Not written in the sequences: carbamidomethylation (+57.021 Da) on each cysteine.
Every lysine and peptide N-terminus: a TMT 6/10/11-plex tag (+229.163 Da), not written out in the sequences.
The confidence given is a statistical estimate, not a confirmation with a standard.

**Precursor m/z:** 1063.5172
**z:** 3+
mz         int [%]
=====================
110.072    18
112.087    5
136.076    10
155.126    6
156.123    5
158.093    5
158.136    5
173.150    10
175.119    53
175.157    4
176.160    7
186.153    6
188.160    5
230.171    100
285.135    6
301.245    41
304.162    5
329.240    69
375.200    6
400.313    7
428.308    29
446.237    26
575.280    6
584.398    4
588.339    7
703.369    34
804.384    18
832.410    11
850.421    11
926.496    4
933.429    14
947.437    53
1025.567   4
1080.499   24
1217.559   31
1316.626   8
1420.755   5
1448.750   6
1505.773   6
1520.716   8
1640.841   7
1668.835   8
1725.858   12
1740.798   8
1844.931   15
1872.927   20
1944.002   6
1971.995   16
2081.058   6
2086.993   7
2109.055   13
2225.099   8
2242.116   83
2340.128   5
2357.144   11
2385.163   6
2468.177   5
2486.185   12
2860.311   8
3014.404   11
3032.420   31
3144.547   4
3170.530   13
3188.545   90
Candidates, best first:
1. VVCDEN(deam)GSKGYGFVHFETQEAAER | 99%
Modified residues: deamidation on N6
Monoisotopic mass: 3187.5286 Da
Error: +0.4 ppm
Share of listed intensity explained: 86%
Bond coverage: 20 of 23
Observed mass: 3187.530 Da
Order taken from the database: G7-K9, T18-Q19
Fragment matches: {"230.171": "cleaved tag", "3188.545": "parent", "2242.116": "y(18)", "329.240": "b(1)", "947.437": "b(6)", "175.119": "y(1)", "301.245": "a(1)", "703.369": "b(4)", "1217.559": "y(10)", "428.308": "b(2)", "446.237": "y(4)", "1080.499": "y(9)", "1872.927": "b(13)", "804.384": "y(7)", "110.072": "imm H", "1971.995": "b(14)", "1844.931": "a(13)", "933.429": "y(8)", "2109.055": "b(15)", "1725.858": "b(12)", "2357.144": "y(19)", "832.410": "b(5)", "136.076": "imm Y", "1316.626": "y(11)", "1520.716": "y(13)", "1668.835": "b(11)", "2860.311": "y(23)", "1740.798": "y(15)", "2225.099": "y(18)-NH3", "1640.841": "a(11)", "588.339": "b(3)", "400.313": "a(2)", "1944.002": "a(14)", "2385.163": "b(17)", "1505.773": "b(10)", "285.135": "internal-HF", "2081.058": "a(15)", "375.200": "y(3)", "575.280": "y(5)", "1448.750": "b(9)", "2340.128": "y(19)-NH3", "112.087": "imm R-NH3", "304.162": "y(2)", "158.093": "y(1)-NH3", "1420.755": "a(9)"}

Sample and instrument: The sample was obtained from Homo sapiens. Experimental condition: strain: iPSC line with NKX2-1 GFP and SFTPC tdTomato reporters; material: iPSC-derived alveolar epithelial type 2 cells; genotype: doxycycline-inducible KRAS G12D in AAVS1; extract: whole proteome; tmt mix: doxycycline vs vehicle. Digested with trypsin. Spectrometer: Q Exactive HF-X. Fragments with a clear isotope pattern were recalculated as singly charged ions.